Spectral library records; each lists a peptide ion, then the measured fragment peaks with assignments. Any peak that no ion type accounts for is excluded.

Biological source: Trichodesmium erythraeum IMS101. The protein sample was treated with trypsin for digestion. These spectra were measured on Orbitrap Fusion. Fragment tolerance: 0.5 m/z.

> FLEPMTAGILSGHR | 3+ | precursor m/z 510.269
175.14 = 298 (y1)
233.15 = 999 (a2)
261.12 = 378 (b2)
312.09 = 295 (y2)
456.18 = 927 (y4)
569.30 = 757 (y5)
682.37 = 283 (y6)
739.36 = 916 (y7)
810.50 = 304 (y8)
911.48 = 529 (y9)
Estimated confidence: 99%